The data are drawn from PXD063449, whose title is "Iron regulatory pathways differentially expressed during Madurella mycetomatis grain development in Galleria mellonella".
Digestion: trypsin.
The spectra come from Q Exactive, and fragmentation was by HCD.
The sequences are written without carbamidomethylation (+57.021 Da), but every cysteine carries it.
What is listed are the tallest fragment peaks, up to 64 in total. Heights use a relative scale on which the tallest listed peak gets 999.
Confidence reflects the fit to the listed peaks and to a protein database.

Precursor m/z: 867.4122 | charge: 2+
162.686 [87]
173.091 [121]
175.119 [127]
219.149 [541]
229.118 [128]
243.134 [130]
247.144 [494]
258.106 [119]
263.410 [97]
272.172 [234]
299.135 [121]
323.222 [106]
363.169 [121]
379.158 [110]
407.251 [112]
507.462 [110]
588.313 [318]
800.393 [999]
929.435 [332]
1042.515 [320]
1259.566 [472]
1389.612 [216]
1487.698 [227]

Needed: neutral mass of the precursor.
1732.810 Da, where the mass equals 2 times (m/z − 1.00728).

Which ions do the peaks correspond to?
{"y1": 175.119, "y2": 272.172, "y5": 588.313, "y7": 800.393, "y8": 929.435, "y9": 1042.515, "y11": 1259.566, "y13": 1487.698, "b2": 247.144, "a2": 219.149, "internal-VE": 229.118, "internal-LE": 243.134}

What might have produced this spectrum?
VFVEGCLEPDTSQPR
Confidence: very high, 99%

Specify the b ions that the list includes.
b2.